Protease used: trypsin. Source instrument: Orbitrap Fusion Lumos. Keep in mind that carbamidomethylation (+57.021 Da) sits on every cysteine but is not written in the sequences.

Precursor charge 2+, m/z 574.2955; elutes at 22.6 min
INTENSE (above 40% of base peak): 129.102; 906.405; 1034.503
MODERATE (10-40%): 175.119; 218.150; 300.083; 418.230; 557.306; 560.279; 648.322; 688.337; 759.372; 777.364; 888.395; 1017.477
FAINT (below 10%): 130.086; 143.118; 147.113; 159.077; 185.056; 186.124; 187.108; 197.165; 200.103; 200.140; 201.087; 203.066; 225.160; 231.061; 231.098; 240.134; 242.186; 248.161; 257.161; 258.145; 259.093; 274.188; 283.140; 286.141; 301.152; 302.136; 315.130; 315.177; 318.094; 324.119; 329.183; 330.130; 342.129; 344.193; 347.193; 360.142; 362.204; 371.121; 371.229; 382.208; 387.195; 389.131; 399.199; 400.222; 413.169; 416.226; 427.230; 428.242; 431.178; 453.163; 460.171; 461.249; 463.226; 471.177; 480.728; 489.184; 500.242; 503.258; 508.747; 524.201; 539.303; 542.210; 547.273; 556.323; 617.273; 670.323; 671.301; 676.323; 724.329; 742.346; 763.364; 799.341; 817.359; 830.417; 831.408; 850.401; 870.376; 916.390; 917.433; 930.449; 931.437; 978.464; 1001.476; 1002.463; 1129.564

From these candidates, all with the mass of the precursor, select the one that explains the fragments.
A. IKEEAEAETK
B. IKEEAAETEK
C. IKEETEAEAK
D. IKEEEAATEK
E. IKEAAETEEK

Selected: C, IKEETEAEAK. Compare the matched b and y ions: 9 for A, 8 for B, 13 for C, 8 for D and 7 for E.

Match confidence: confident, 99%
Annotation: {"y8+": 906.405, "y9+": 1034.503, "y1-H2O+": 129.102, "y7+": 777.364, "y8-H2O+": 888.395, "y6+": 648.322, "y2+": 218.150, "y9-NH3+": 1017.477, "y4+": 418.230, "b2+": 242.186, "y5+": 547.273, "y1+": 147.113, "b3+": 371.229, "y3-H2O+": 329.183, "y3+": 347.193, "int(EET-H2O)": 342.129, "int(KE-H2O)": 240.134, "y1-NH3+": 130.086, "b8+": 930.449, "int(ETEA)": 431.178, "int(ET)": 231.098, "b2-NH3+": 225.160, "y2-H2O+": 200.140, "int(EA)": 201.087, "y4-H2O+": 400.222, "int(TEA)": 302.136, "y9-H2O++": 508.747, "int(KE)": 258.145, "b9+": 1001.476, "int(EETE)": 489.184, "int(EET)": 360.142, "int(EAE)": 330.130, "int(EE)": 259.093}